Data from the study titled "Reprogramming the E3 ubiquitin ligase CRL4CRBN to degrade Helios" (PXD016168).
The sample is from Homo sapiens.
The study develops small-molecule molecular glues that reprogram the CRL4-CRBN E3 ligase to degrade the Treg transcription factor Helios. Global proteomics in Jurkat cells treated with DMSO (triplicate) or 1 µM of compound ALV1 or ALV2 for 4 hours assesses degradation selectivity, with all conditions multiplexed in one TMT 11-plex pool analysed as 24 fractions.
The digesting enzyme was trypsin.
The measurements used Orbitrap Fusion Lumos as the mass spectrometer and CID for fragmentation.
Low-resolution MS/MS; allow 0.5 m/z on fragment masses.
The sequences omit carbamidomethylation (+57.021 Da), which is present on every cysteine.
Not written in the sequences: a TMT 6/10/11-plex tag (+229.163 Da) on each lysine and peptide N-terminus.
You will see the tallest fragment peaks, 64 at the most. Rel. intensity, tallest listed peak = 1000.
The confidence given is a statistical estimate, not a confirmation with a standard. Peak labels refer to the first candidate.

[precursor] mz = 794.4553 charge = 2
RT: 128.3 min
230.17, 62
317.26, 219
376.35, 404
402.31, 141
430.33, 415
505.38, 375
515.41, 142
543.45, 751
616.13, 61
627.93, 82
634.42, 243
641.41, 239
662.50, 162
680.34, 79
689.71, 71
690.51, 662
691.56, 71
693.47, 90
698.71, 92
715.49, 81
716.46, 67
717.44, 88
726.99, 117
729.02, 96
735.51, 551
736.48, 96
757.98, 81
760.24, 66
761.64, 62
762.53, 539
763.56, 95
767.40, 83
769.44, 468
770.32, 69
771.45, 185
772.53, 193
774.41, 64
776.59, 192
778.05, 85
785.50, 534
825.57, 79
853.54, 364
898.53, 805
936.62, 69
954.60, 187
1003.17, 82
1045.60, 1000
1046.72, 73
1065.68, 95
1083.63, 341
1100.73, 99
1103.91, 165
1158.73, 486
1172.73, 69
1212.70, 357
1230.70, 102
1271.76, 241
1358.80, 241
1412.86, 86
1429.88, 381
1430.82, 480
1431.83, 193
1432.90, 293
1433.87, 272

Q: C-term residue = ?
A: K (lysine).

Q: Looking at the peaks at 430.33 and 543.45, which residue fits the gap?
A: The spacing of 113.12 matches leucine or isoleucine (L/I), whose residue mass is 113.08.

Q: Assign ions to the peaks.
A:
  376.35 y1 +K
  505.38 y2 +E
  634.42 y3 +E
  735.51 y4 +T
  898.53 y5 +Y
  1045.60 y6 +F
  1158.73 y7 +L
  1271.76 y8 +L
  317.26 b1 +S
  430.33 b2 +L
  543.45 b3 +L
  690.51 b4 +F
  853.54 b5 +Y
  954.60 b6 +T
  1083.63 b7 +E
  1212.70 b8 +E
  717.44 y4-H2O
  936.62 b6-H2O
  1065.68 b7-H2O
  402.31 a2
  515.41 a3
  662.50 a4
  825.57 a5
  785.50 p-H2O++
  691.56 b4 isotope
  736.48 y4 isotope
  1046.72 y6 isotope

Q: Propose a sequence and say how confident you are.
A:
1. SLLFYTEEK (confidence 99%)